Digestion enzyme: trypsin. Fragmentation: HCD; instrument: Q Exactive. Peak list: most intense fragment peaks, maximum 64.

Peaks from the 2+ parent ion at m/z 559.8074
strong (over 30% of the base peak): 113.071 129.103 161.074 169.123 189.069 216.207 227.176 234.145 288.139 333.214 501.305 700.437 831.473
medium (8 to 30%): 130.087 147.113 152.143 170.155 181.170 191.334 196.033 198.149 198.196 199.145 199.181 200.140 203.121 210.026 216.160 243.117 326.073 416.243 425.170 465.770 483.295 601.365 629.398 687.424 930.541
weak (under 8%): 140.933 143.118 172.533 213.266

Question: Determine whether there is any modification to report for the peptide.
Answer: The answer is no.

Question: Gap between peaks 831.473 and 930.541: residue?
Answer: Spacing 99.068 -> valine (V), residue mass 99.068.

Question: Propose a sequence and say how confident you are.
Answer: GMVMAKPGTVK [high, 99%]

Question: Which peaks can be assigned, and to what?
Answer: {"501.305": "y5", "189.069": "b2", "831.473": "y8", "129.103": "y1-18", "700.437": "y7", "161.074": "a2", "288.139": "b3", "147.113": "y1", "629.398": "y6", "930.541": "y9", "483.295": "y5-18", "416.243": "y8^2", "130.087": "y1-17", "465.770": "y9^2", "200.140": "AK internal"}

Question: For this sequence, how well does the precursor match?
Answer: That is an error of +1.3 ppm, since the calculated m/z is 559.8067.

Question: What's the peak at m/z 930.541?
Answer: The m/z 930.541 peak is y9, meaning the last 9 residues (VMAKPGTVK), charge 1+.

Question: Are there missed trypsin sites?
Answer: No missed sites.